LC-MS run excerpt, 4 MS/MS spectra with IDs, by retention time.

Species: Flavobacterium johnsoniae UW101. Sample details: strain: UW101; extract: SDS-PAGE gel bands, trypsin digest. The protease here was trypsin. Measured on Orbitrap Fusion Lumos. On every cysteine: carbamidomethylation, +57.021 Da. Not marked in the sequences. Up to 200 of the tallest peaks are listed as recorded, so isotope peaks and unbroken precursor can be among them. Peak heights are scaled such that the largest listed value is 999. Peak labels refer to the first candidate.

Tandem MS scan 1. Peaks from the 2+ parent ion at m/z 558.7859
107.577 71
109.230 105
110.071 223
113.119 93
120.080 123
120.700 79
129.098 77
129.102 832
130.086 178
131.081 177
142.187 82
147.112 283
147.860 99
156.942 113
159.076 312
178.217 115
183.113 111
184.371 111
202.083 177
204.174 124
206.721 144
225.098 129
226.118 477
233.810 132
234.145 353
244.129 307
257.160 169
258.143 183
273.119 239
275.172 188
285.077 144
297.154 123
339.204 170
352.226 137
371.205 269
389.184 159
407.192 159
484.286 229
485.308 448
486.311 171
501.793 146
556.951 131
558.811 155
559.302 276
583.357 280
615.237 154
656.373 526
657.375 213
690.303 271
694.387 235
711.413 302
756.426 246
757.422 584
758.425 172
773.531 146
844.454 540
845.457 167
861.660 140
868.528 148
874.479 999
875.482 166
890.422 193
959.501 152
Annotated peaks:
- y1 +K, 147.112
- y2 +Q, 275.172
- y4 +PL, 485.308
- y6 +GN, 656.373
- y7 +T, 757.422
- y8 +S, 844.454
- b2 +TG, 159.076
- b3 +N, 273.119
- y1-18, 129.102
- y1-17, 130.086
- y2-18, 257.160
- y2-17, 258.143
- b7-17, 615.237
- a2, 131.081
- internal-PLQ, 339.204
- y4 iso1, 486.311
- y6 iso1, 657.375
- y7 iso1, 758.425
- y8 iso1, 845.457
First choice: TGNSTGNPLQK
Probability correct: 99%
Neutral mass: 1115.557 Da; Order not shown by the fragments: T1-G2, G6-N7, P8-L9
Probably mixed in: DKYQVLHSK (2+, m/z 559.30): y2 234.145, b2 244.129, y3 371.205, b3 407.192, y4 484.286, y5 583.357, y6 711.413, y7 874.479

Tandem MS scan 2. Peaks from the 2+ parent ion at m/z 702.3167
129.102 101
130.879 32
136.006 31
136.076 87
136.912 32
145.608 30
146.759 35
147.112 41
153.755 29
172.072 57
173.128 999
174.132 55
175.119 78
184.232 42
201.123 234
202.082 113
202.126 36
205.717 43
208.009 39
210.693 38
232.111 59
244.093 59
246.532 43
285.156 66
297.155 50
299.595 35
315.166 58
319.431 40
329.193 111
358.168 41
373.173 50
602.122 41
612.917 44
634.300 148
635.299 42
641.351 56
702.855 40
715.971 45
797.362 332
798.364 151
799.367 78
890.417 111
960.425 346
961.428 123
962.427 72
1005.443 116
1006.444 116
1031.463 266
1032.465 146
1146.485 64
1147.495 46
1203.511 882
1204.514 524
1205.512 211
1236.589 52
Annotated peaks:
- y1 +R, 175.119
- y5, 634.300
- y6 +Y, 797.362
- y7 +Y, 960.425
- y8 +A, 1031.463
- y9 +D, 1146.485
- y10 +G, 1203.511
- b2 +TV, 201.123
- b4 +GD, 373.173
- a2, 173.128
- internal-GDA, 244.093
- immonium Y, 136.076
- a2 iso1, 174.132
- b2 iso1, 202.126
- y5 iso1, 635.299
- y6 iso1, 798.364
- y6 iso2, 799.367
- y7 iso1, 961.428
- y7 iso2, 962.427
- y8 iso1, 1032.465
- y9 iso1, 1147.495
- y10 iso1, 1204.514
- y10 iso2, 1205.512
First choice: TVGDAYYQEMAR
Probability correct: 99%
Source protein: Uncharacterized protein (Fjoh_2061, A5FI85); Residues: 103-114; Neutral mass: 1402.619 Da; Order not shown by the fragments: T1-V2, Q8-A11

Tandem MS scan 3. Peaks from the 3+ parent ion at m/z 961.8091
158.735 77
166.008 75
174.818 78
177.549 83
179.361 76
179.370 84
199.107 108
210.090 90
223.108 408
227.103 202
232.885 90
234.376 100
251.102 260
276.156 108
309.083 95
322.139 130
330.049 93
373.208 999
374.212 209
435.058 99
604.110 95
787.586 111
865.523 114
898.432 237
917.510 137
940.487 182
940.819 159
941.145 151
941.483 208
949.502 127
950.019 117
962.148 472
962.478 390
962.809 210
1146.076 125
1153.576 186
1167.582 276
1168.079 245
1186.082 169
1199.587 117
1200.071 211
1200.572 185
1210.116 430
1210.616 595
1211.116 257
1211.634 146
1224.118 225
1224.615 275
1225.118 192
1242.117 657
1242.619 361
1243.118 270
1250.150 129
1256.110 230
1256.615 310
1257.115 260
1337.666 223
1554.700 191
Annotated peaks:
- y2 +EK, 276.156
- y3 +P, 373.208
- y17^2, 949.502
- y20^2 +DYD, 1146.076
- b2 +SY, 251.102
- b3 +A, 322.139
- b14, 1554.700
- b22^2, 1199.587
- b23^2 +I, 1256.110
- y17-64^2, 917.510
- a2, 223.108
- y3 iso1, 374.212
- b23^2 iso1, 1256.615
- b23^2 iso2, 1257.115
First choice: SYATAVDYDVRPTDRPGM(ox)SVISIPEK
Probability correct: 90%
Source protein: YD repeat protein (Fjoh_0606, A5FMC0); Residues: 2970-2995; Neutral mass: 2882.405 Da; Order not shown by the fragments: S1-Y2, T4-V6, D7-D9, V10-D14, R15-S22, E25-K26

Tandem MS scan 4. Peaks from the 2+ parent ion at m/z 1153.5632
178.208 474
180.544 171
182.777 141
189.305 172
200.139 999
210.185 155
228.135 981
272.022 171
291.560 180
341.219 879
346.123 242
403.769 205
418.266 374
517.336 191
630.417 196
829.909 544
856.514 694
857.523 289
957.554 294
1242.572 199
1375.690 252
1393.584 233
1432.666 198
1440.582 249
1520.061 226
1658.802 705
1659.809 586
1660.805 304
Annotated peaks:
- y4, 418.266
- y5 +V, 517.336
- y6 +I, 630.417
- y8 +PE, 856.514
- y9 +T, 957.554
- y13, 1375.690
- y16 +PGE, 1658.802
- y16^2, 829.909
- b2 +NI, 228.135
- b3 +I, 341.219
- a2, 200.139
- y8 iso1, 857.523
- y16 iso1, 1659.809
- y16 iso2, 1660.805
First choice: NIIFCPGEGSNCTPEIVGTIK
Probability correct: 90%
Source protein: PKD domain containing protein (Fjoh_0603, A5FMD3); Residues: 583-603; Neutral mass: 2305.112 Da; Order not shown by the fragments: N1-I2, F4-C5, P6-E8, G9-C12, P14-E15, G18-K21